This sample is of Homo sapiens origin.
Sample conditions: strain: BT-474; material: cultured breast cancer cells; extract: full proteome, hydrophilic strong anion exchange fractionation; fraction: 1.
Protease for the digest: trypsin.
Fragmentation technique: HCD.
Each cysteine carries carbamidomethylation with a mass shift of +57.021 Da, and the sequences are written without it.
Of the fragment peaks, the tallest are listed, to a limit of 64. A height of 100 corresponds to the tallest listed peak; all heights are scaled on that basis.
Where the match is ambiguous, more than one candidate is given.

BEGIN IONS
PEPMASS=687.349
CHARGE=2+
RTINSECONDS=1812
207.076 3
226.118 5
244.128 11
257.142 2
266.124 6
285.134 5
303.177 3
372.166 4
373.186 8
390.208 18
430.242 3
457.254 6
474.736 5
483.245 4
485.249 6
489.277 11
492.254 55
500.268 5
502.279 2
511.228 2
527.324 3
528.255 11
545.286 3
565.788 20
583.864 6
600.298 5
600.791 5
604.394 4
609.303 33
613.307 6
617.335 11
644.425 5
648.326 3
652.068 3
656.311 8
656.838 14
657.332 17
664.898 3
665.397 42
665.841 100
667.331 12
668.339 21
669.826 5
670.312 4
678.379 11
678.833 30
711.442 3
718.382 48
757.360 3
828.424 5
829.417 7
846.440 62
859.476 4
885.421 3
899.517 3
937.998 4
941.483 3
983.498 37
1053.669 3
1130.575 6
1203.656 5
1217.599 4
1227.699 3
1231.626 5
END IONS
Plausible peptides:
1. (carb)-LSFHQTQVSQR, 99%
Chemical formula: C58H92N20O19
Monoisotopic mass: 1372.6848 Da
Share of listed intensity explained: 56%
Bond coverage: 10 of 10
Protein: FAST kinase domain-containing protein 4 (TBRG4, Q969Z0)
Protein's organism: Homo sapiens
Measured neutral mass: 1372.683 Da
Order taken from the database: none
Fragment ions: 303.177 is y2 | 390.208 is y3 | 489.277 is y4 | 617.335 is y5 | 718.382 is y6 | 846.440 is y7 | 983.498 is y8 | 492.254 is y8^2+ | 1130.575 is y9 | 565.788 is y9^2+ | 1217.599 is y10 | 609.303 is y10^2+ | 244.128 is b2 | 528.255 is b4 | 656.311 is b5 | 757.360 is b6 | 885.421 is b7 | 600.298 is b10^2+ | 828.424 is y7-18 | 829.417 is y7-17 | 483.245 is y8-18^2+ | 600.791 is y10-17^2+ | 226.118 is b2-18 | 373.186 is b3-18 | 678.833 is prec-17^2+ | 266.124 is int. HQ | 285.134 is int. FH | 372.166 is int. SFH